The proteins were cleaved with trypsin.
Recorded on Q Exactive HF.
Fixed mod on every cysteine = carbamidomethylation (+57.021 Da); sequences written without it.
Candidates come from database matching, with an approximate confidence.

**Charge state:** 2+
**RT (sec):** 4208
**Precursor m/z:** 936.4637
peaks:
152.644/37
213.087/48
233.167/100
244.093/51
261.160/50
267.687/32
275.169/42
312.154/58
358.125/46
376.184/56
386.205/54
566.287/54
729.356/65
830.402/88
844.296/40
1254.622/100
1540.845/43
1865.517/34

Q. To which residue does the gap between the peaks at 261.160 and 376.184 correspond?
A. The gap comes to 115.024. The residue that fits is aspartate (D), residue mass 115.027.

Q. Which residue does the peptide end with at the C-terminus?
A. The residue is lysine (K).

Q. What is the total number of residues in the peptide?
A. 15 amino acid residues.

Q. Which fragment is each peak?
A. internal PD at 213.087; a2 at 233.167; internal DQ at 244.093; b2 at 261.160; y2 at 275.169; internal PDV at 312.154; b3 at 376.184; y3-NH3 at 386.205; y4 at 566.287; y5 at 729.356; y6 at 830.402; y10 at 1254.622

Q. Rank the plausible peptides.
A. LFDQNPDVLTYYQQK (very strong)

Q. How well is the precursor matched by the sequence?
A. Error in ppm: +1.5 (calculated m/z 936.4623).

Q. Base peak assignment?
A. mz=1254.622; ion=y10; description=the last 10 residues (PDVLTYYQQK), charge 1+